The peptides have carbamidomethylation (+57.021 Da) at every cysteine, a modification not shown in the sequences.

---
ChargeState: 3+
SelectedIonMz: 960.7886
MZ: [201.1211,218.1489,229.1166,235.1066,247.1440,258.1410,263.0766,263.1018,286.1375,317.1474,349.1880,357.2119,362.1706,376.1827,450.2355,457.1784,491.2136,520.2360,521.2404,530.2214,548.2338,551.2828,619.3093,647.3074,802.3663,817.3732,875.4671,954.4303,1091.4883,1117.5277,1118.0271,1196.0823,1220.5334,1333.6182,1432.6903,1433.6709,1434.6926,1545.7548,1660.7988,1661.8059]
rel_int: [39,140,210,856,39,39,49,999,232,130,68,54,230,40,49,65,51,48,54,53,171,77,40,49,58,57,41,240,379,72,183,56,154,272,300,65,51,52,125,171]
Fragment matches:
201.1211 → y2-NH3
218.1489 → y2
229.1166 → internal-VE
235.1066 → a2
247.1440 → internal-FV
263.1018 → b2
286.1375 → internal-VEG
349.1880 → y3
362.1706 → b3
376.1827 → internal-FVE
450.2355 → y4
491.2136 → b4
520.2360 → a5
530.2214 → b5-H2O
548.2338 → b5
551.2828 → y5
619.3093 → a6
647.3074 → b6
954.4303 → y9
1091.4883 → y10
1117.5277 → y21++
1118.0271 → y21++ isotope
1220.5334 → y11
1333.6182 → y12
1432.6903 → y13
1545.7548 → y14
1660.7988 → b16
1661.8059 → b16 isotope
Peptide candidates:
1) DFVEGVSGGSWVDIVLEHGSCVTTMAK | high
Mods: only the fixed ones | Chemical formula: C125H194N32O42S2 | Theoretical neutral mass: 2879.3470 Da | Mass error: -1.0 ppm | Explained intensity: 88% | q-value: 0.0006

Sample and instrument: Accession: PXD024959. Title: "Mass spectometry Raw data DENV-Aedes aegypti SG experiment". Species in the dataset: Aedes aegypti and Dengue virus. Digested with trypsin.